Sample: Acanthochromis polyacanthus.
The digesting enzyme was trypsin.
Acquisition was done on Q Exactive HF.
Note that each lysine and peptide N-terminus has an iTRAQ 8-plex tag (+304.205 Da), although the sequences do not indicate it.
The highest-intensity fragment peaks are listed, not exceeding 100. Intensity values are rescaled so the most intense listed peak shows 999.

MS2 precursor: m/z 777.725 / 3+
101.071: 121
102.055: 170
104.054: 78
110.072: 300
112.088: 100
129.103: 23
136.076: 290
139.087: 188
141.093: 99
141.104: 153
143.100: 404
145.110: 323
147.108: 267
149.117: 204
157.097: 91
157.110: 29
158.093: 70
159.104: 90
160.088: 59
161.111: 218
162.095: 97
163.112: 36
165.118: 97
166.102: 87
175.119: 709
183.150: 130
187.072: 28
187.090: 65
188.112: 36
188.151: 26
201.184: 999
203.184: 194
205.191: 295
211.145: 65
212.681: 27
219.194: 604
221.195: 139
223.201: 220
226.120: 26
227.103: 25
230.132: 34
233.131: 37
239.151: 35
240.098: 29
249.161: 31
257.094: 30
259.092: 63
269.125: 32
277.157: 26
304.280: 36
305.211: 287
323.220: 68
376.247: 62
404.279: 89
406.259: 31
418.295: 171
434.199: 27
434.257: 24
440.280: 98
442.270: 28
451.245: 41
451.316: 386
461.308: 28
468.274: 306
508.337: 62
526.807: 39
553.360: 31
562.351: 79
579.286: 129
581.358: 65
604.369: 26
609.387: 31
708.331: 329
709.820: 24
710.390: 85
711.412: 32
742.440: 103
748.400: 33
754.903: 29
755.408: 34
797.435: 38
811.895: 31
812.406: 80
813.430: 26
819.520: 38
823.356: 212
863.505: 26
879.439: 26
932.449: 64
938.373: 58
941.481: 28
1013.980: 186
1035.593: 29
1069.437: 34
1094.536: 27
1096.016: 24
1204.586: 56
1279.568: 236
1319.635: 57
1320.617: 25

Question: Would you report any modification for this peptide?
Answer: Modifications to report: none.

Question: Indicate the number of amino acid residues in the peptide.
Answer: Number of residues: 16.

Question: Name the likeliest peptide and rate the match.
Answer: YLESVRPLMDDEQFER (confidence 99%)

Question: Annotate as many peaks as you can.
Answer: [(175.119, "y1"), (226.120, "y3^2"), (579.286, "y4"), (708.331, "y5"), (823.356, "y6"), (938.373, "y7"), (1069.437, "y8"), (1279.568, "y10"), (932.449, "y15^2"), (468.274, "b1"), (581.358, "b2"), (710.390, "b3"), (797.435, "b4"), (526.807, "b6^2"), (754.903, "b10^2"), (812.406, "b11^2"), (158.093, "y1-NH3"), (434.199, "y3-NH3"), (709.820, "y11-NH3^2"), (1035.593, "b6-NH3"), (440.280, "a1"), (553.360, "a2"), (101.071, "Q immonium"), (102.055, "E immonium"), (104.054, "M immonium"), (112.088, "R-NH3 immonium"), (136.076, "Y immonium"), (305.211, "cleaved tag"), (755.408, "b10^2 isotope")]